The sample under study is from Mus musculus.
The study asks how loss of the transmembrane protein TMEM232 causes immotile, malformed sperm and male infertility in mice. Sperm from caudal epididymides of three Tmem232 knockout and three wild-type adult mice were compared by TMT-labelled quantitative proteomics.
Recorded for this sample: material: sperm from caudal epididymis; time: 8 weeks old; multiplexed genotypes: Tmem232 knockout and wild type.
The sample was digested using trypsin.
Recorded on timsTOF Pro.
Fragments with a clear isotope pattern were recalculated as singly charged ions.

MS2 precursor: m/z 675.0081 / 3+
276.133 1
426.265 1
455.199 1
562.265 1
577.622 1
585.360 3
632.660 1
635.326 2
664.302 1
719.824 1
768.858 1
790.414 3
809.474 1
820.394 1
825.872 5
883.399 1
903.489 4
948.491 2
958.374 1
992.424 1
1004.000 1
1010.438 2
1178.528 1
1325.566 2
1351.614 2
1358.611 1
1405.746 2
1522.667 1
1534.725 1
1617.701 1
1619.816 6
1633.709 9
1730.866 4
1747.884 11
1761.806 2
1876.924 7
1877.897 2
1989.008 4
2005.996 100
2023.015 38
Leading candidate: QFQSQLADLQQLPDILK, carrying a calcium ion in place of two protons (+37.947 Da) at an undetermined site
Confidence in the match: low, 40%
Could also be: none of these - low, 60%
Fragment ions: {"y5": 585.360, "y14": 1619.816, "y15": 1747.884, "b2": 276.133, "b11": 1325.566, "b16": 1876.924, "y7-NH3": 809.474, "y15-NH3": 1730.866, "y16-NH3": 1877.897, "b14-NH3": 1633.709, "precursor": 2023.015}